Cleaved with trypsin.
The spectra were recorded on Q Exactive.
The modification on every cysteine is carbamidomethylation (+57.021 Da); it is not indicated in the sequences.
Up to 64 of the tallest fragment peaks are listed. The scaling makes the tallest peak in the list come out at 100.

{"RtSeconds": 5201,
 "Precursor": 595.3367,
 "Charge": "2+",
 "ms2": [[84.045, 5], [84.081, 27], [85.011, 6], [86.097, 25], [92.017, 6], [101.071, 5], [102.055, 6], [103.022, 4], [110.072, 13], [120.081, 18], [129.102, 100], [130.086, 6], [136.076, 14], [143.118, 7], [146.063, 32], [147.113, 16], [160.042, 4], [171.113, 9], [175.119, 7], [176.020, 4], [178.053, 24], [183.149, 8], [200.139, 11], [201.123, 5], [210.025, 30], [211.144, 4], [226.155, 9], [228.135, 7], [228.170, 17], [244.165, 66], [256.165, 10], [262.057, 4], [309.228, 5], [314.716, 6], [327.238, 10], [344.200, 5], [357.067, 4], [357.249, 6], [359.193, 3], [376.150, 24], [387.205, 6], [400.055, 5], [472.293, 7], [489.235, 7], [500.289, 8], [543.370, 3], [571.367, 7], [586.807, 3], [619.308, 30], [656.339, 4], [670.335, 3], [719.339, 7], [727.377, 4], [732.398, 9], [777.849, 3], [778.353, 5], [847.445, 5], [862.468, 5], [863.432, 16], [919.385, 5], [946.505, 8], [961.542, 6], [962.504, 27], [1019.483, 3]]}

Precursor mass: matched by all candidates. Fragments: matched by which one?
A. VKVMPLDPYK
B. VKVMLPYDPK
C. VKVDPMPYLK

Choose B, VKVMLPYDPK. Series b and y, matched ions: 6 for A, 11 for B and 5 for C.

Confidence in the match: 0.99
Explained peaks:
immonium K-NH3	84.081
immonium L/I	86.097
y1-H2O	129.102
y1-NH3	130.086
immonium Y	136.076
y1	147.113
b2-NH3	211.144
y2-H2O	226.155
b2	228.170
y2	244.165
b3-H2O	309.228
b3	327.238
internal VML	344.200
y3	359.193
internal PYD	376.150
internal KVML	472.293
internal LPYD	489.235
a5	543.370
b5	571.367
y5	619.308
y6	732.398
y7	863.432
b8	946.505
y8	962.504